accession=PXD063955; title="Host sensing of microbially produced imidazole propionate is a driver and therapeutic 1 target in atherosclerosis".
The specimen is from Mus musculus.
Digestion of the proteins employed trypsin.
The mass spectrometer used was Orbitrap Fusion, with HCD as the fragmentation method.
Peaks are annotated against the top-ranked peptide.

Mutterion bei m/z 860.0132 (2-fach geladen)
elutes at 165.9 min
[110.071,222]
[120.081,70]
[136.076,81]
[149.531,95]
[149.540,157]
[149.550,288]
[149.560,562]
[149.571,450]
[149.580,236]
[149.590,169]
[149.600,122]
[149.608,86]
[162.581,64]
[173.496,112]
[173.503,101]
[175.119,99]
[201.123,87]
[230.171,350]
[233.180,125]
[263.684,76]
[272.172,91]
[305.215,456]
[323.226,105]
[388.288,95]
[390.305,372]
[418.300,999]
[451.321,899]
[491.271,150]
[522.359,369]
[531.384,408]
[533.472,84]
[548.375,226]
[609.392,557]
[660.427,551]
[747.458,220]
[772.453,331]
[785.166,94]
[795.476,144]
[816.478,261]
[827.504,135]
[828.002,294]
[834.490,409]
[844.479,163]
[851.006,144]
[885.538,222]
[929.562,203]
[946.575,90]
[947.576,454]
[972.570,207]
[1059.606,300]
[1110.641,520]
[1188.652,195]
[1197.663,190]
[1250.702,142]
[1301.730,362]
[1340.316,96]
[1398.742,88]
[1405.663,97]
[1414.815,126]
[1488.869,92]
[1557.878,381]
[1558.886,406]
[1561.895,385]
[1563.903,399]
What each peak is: 451.321 y1 +K(+304.21), 522.359 y2 +A, 609.392 y3 +S, 772.453 y4 +Y, 885.538 y5 +L, 972.570 y6 +S, 1059.606 y7 +S, 1188.652 y8 +E, 1301.730 y9 +L, 418.300 b1 +(+304.21)-I, 531.384 b2 +L, 660.427 b3 +E, 747.458 b4 +S, 834.490 b5 +S, 947.576 b6 +L, 1110.641 b7 +Y, 1197.663 b8 +S, 816.478 b5-H2O, 929.562 b6-H2O, 1250.702 b9-H2O, 390.305 a1, 851.006 p-H2O++, 201.123 internal SL, 136.076 imm. Y, 305.215 cleaved tag
Best candidate: (+304.21)-ILESSLYSAK(+304.21)
ID confidence: 0.99
Modified residues: a TMTpro tag on the N-terminus and a TMTpro tag on K10
Elemental formula: C66[13C]14H133N13[15N]4O23
Theoretical neutral mass: 1718.0111 Da
Precursor error: +0.4 ppm
Intensity explained: 56%
Backbone bonds with an ion: 9 of 9
Protein's organism: Mus musculus
Measured neutral mass: 1718.012 Da